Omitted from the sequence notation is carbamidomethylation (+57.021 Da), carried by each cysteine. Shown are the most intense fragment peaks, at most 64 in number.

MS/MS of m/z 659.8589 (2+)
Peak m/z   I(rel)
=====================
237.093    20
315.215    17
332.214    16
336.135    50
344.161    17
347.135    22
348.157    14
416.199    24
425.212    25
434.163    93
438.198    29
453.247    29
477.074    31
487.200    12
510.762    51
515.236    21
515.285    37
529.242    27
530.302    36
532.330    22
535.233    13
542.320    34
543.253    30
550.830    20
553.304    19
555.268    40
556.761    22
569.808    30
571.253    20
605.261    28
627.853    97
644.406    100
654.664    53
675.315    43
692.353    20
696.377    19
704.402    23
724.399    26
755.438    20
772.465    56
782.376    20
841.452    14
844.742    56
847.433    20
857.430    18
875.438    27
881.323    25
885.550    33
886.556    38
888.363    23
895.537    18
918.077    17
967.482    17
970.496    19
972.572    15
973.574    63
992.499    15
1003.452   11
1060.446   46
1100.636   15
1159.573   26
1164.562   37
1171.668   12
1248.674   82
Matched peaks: 347.135 -> b3 | 434.163 -> b4 | 529.242 -> b5-H2O | 542.320 -> y10-NH3++ | 550.830 -> y10++ | 644.406 -> y6 | 675.315 -> b6 | 724.399 -> b7-CH4SO | 755.438 -> y7-NH3 | 772.465 -> y7 | 847.433 -> a8 | 857.430 -> b8-H2O | 875.438 -> b8 | 885.550 -> y8 | 970.496 -> b9-H2O | 972.572 -> y9 | 1100.636 -> y10
Possible peptides:
1. AM(ox)QSLQLSIGVR [99%]
PTMs: oxidation on M2 | Molecular formula: C55H99N17O18S | Monoisotopic mass: 1317.7075 Da | Mass error: -3.2 ppm | Cleavages seen: 6 of 11 | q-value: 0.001 | Organism: Homo sapiens | Peptide ends: one end was not made by the enzyme

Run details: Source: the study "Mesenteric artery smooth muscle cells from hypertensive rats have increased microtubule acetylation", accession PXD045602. Organism(s): Rattus norvegicus. Experimental condition: material: mesenteric artery; extract: anti-acetylated tubulin immunoprecipitation, trypsin and Glu-C digest. Proteins were subjected to digestion with trypsin. Acquisition was done on timsTOF Pro. Processing: isotope clusters collapsed and converted to charge 1; other peaks left as measured.